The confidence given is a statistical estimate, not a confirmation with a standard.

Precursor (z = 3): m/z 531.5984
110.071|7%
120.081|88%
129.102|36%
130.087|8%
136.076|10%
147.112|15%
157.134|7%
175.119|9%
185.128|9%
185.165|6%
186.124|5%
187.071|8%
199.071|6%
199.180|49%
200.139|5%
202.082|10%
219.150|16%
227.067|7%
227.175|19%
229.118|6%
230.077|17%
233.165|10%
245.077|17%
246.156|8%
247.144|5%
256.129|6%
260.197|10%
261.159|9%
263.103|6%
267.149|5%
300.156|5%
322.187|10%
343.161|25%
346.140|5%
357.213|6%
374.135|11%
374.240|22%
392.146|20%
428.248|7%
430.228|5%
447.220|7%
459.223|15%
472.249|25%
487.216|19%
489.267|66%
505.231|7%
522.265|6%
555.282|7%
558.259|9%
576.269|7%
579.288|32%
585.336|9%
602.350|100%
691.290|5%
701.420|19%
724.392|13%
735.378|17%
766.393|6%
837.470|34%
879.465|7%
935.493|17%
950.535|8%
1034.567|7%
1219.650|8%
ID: EDFLADSNVIDNLK, confident
PTMs: none | Mass error: +0.3 ppm | Explained intensity: 59% | Cleavages seen: 11 of 13 | Neutral mass: 1591.773 Da | Stretches of unproven order: E1-D2, S7-N8
Ion assignments: 147.112 [y1] | 260.197 [y2] | 374.240 [y3] | 489.267 [y4] | 602.350 [y5] | 701.420 [y6] | 245.077 [b2] | 392.146 [b3] | 505.231 [b4] | 576.269 [b5] | 691.290 [b6] | 129.102 [y1-H2O] | 130.087 [y1-NH3] | 357.213 [y3-NH3] | 227.067 [b2-H2O] | 374.135 [b3-H2O] | 487.216 [b4-H2O] | 558.259 [b5-H2O] | 157.134 [internal LA-CO] | 185.128 [internal LA] | 187.071 [internal AD] | 202.082 [internal SN] | 229.118 [internal ID] | 230.077 [internal DN] | 233.165 [internal FL-CO] | 261.159 [internal FL] | 263.103 [internal DF] | 300.156 [internal LAD] | 343.161 [internal IDN] | 120.081 [immonium F]
Looks chimeric with: LLSDKVSIGVGAEFR, charge 3, m/z 530.97; its peaks: 175.119 [y1] | 227.175 [b2] | 322.187 [y2] | 522.265 [y4] | 579.288 [y5] | 735.378 [y7] | 935.493 [y9] | 1034.567 [y10]

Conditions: The sample was sourced from Maribacter sp. MAR_2009_72. Experimental condition: strain: MAR_2009_72 (DSM 29384); material: cells; medium: HaHa_100V with 0.3 g/L casamino acids; treatment: galactose; dose: 2 g/L; time: harvest at OD600 0.25. The proteins underwent trypsin digestion. Instrument = Q Exactive HF; fragmentation = HCD.